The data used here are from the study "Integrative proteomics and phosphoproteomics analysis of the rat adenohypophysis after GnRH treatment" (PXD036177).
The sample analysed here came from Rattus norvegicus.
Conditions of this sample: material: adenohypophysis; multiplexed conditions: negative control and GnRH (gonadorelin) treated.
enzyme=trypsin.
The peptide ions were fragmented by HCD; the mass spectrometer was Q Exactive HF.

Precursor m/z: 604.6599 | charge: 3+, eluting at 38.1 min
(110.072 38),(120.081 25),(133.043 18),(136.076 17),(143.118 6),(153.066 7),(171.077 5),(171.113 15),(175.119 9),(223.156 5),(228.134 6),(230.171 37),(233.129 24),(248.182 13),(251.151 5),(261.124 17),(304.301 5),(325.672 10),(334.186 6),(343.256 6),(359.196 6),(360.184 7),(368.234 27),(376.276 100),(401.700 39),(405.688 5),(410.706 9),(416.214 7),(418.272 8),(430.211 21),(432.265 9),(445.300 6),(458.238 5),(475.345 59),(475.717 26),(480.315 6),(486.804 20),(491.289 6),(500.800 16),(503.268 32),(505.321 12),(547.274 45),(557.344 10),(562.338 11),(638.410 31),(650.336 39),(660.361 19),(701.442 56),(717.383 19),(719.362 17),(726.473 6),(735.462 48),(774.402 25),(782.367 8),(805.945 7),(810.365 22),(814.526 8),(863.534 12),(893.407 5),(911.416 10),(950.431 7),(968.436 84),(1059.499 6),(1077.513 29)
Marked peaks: 376.276 (y1); 475.345 (y2); 638.410 (y3); 735.462 (y4); 368.234 (y4^2); 547.274 (b3); 660.361 (b4); 717.383 (b5); 774.402 (b6); 1077.513 (b9); 1059.499 (b9-H2O); 228.134 (internal-IGG); 136.076 (imm(Y)); 230.171 (tag ion)
Peptide: (tmt)-AMDIGGTSDPYVK(tmt)
Estimated confidence: 0.99
PTMs: a TMT 6/10/11-plex tag on the N-terminus and a TMT 6/10/11-plex tag on K13 | Calculated mass: 1810.9541 Da | Precursor error: +2.1 ppm | Explained intensity: 38% | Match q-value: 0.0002 | Protein: Synaptotagmin-7 (Syt7, Q62747) | Protein positions: 295-307